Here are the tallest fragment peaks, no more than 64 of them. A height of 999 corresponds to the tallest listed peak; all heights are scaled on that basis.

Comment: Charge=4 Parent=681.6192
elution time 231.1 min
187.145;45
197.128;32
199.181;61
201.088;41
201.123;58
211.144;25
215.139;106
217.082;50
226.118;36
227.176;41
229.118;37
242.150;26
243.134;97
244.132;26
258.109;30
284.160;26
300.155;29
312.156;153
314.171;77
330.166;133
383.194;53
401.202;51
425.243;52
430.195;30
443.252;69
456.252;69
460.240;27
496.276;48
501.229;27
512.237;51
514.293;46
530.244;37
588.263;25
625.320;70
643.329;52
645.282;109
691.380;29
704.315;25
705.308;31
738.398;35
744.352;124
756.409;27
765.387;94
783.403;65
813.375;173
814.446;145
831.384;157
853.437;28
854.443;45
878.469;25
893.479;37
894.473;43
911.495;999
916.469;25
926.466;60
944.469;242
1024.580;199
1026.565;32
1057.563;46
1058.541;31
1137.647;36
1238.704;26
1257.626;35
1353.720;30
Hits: {"KEGN[Deamidated]ASGVSLLEALDTILPPTRPTDK": 0.99}
PTMs: deamidation on N4 | Calculated monoisotopic mass: 2722.4389 Da | Matched intensity: 79% | Bonds covered: 16 of 25 | Protein's organism: Homo sapiens | Order taken from the database: K1-N4, E12-A13, P20-R22, P23-K26
Assigned peaks: 911.495 y8, 944.469 b10, 1024.580 y9, 813.375 b9-H2O, 831.384 b9, 312.156 int(LDT-H2O), 814.446 y7, 330.166 int(LDT), 744.352 b8, 645.282 b7, 215.139 int(TI), 243.134 int(LE), 314.171 int(LEA), 443.252 int(SLLE), 456.252 y8++, 199.181 int(LL-CO), 926.466 b10-H2O, 201.123 int(SL), 401.202 int(ALDT), 217.082 int(DT), 1057.563 b11, 187.145 int(TI-CO), 894.473 y8-NH3, 201.088 int(EA), 227.176 int(LL), 893.479 y8-H2O, 229.118 int(LD), 1137.647 y10, 1257.626 b13, 197.128 int(TI-H2O), 430.195 b4, 1353.720 y12, 300.155 y5-NH3++, 501.229 b5, 460.240 y4, 1238.704 y11, 244.132 y2-H2O, 916.469 a10, 588.263 b6, 211.144 int(LP)

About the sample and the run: Biological source: Homo sapiens. Sample details: material: cell line; strain: OVCAR5. Protein digestion was performed with trypsin. Ion dissociation was performed by HCD.